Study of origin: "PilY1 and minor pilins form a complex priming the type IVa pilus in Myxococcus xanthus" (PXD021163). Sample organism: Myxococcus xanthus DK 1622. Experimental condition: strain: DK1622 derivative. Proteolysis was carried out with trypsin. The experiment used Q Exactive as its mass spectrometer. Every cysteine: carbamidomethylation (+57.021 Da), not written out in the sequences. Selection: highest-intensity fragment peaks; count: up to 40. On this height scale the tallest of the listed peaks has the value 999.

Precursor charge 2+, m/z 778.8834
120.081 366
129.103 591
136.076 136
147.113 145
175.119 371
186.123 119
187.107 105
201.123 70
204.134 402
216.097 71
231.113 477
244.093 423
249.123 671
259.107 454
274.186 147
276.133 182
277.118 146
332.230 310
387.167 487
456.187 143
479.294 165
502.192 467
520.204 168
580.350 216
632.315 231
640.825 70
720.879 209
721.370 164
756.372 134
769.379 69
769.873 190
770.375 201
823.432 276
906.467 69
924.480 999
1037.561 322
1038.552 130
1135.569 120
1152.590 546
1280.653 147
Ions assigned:
147.113 y_1 +K
204.134 y_2 +G
332.230 y_3 +K
479.294 y_4 +F
580.350 y_5 +T
823.432 y_7 +NE
924.480 y_8 +T
1037.561 y_9 +I
1152.590 y_10 +D
1280.653 y_11 +Q
640.825 y_11^2
277.118 b_2 +EF
520.204 b_4 +QD
129.103 y_1-18
186.123 y_2-18
187.107 y_2-17
906.467 y_8-18
1135.569 y_10-17
632.315 y_11-17^2
259.107 b_2-18
387.167 b_3-18
502.192 b_4-18
249.123 a_2
769.873 prec-18^2
770.375 prec-17^2
216.097 int(TN)
244.093 int(QD)
276.133 int(FQ)
120.081 immonium F
Proposed peptide: EFQDITNETFKGK 0.99
Formula: C69H105N17O24; Theoretical neutral mass: 1555.7518 Da; Mass error: +0.3 ppm; Share of listed intensity explained: 81%; Bond coverage: 10 of 12; From protein: Alkyl hydroperoxide reductase C (ahpC, Q1DC07); Location: 24-36; Measured neutral mass: 1555.752 Da; Order not shown by the fragments: E1-F2, N7-E8